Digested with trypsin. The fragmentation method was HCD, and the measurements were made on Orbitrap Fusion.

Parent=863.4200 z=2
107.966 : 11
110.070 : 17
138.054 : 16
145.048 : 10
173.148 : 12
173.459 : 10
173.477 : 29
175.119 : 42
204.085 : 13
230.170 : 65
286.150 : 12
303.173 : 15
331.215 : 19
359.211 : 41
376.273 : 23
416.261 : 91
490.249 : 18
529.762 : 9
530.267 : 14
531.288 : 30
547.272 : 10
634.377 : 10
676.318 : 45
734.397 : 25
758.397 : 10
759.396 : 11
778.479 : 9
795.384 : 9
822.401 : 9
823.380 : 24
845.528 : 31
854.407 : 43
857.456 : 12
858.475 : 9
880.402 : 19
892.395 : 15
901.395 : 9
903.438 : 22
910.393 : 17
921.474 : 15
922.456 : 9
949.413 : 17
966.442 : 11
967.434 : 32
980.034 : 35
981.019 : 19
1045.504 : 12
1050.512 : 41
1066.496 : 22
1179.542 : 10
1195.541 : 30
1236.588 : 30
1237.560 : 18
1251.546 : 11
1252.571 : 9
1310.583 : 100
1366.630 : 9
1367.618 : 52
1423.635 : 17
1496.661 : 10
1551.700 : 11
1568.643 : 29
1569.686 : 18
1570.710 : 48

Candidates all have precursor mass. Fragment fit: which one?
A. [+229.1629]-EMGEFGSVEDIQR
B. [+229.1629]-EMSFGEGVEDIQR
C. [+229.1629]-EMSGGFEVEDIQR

A, peptide [+229.1629]-EMGEFGSVEDIQR.

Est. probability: 99%
Peak identities:
m/z 175.119: y1
m/z 230.170: cleaved tag
m/z 286.150: y2-NH3
m/z 303.173: y2
m/z 331.215: a1
m/z 359.211: b1
m/z 416.261: y3
m/z 490.249: b2
m/z 531.288: y4
m/z 547.272: b3
m/z 676.318: b4
m/z 759.396: y6
m/z 795.384: a5
m/z 823.380: b5
m/z 854.407: precursor-H2O 2+
m/z 880.402: b6
m/z 903.438: y8
m/z 949.413: b7-H2O
m/z 967.434: b7
m/z 1050.512: y9
m/z 1066.496: b8
m/z 1179.542: y10
m/z 1195.541: b9
m/z 1236.588: y11
m/z 1310.583: b10
m/z 1367.618: y12
m/z 1423.635: b11
m/z 1551.700: b12